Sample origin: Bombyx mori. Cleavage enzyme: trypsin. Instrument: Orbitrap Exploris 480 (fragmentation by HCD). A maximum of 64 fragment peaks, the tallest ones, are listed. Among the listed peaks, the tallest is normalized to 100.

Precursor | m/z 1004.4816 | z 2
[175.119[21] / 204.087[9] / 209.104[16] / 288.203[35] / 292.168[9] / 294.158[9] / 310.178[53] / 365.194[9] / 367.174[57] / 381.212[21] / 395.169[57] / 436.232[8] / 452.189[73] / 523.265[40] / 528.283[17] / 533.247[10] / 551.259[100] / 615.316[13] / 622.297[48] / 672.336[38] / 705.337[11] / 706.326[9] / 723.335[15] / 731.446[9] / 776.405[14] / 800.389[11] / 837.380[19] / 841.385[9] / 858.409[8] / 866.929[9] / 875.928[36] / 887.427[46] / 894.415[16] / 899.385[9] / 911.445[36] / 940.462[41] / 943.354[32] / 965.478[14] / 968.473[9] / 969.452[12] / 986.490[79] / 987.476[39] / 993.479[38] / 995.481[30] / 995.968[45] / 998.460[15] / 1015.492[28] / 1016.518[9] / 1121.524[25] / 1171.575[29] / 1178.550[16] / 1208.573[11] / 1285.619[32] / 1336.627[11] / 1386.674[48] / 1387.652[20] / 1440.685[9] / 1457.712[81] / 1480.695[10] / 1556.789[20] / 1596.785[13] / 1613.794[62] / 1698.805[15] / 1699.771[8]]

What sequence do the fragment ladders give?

Precursor m/z 1004.4816 at 2+ works out to 2006.949 Da neutral mass.

y ions: C-terminus first, starting mass water plus a proton (19.018):
y2 310.178: +291.160 = possibly K + Y
y3 381.212: +71.034 = A
y4 528.283: +147.071 = F
y5 615.316: +87.033 = S
y6 672.336: +57.020 = G
y7 800.389: +128.053 = Q
y8 887.427: +87.038 = S
y9 1015.492: +128.065 = Q
y ion 1171.575: +156.083 = possibly R, or G + V
y ion 1285.619: +114.044 = N
y ion 1386.674: +101.055 = T
y ion 1457.712: +71.038 = A
y ion 1556.789: +99.077 = V
y ion 1613.794: +57.005 = G
How far from the last y ion to MH+? 394.16 = residues left unassigned

Reading the b ions from the N-terminus, with a proton (1.007) as the start:
b ion 395.169: +394.162 = residues left unassigned
b ion 452.189: +57.020 = G
b ion 551.259: +99.070 = V
b ion 622.297: +71.038 = A
b ion 723.335: +101.038 = T
b ion 837.380: +114.045 = N
b ion 894.415: +57.035 = G
b ion 993.479: +99.064 = V
b ion 1121.524: +128.045 = Q
b ion 1208.573: +87.049 = S
b ion 1336.627: +128.054 = Q
b ion 1480.695: +144.068 = possibly G + S
b ion 1698.805: +218.110 = possibly A + F
Step from the last b ion to MH+ less water: 291.14 = possibly K + Y, or Q + Y

Reading, N- to C-terminus: [394.162]GVATNGVQSQGSFA[291.160] (unresolved stretches are given as masses).

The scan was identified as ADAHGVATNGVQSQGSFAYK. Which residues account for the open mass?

ADAH accounts for the 394.162 gap (calc. 394.160).
YK accounts for the 291.160 gap (calc. 291.158).
Whole peptide: calculated 2006.945 Da, measured 2006.949.

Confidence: very strong, 99%
Fragment assignments:
mz,ion
310.178,y2
381.212,y3
528.283,y4
615.316,y5
672.336,y6
800.389,y7
887.427,y8
1015.492,y9
1171.575,y11
1285.619,y12
1386.674,y13
1457.712,y14
1556.789,y15
1613.794,y16
875.928,y17 2+
911.445,y18 2+
395.169,b4
452.189,b5
551.259,b6
622.297,b7
723.335,b8
837.380,b9
894.415,b10
993.479,b11
1121.524,b12
1208.573,b13
1336.627,b14
1480.695,b16
1698.805,b18
292.168,y2-H2O
998.460,y9-NH3
1440.685,y14-NH3
1596.785,y16-NH3
866.929,y17-H2O 2+
533.247,b6-H2O
705.337,b8-H2O
841.385,b18-NH3 2+
367.174,a4
523.265,a6
965.478,a11
995.481,precursor-H2O 2+
995.968,precursor-NH3 2+
209.104,internal-AH
294.158,internal-HGV
365.194,internal-AHGV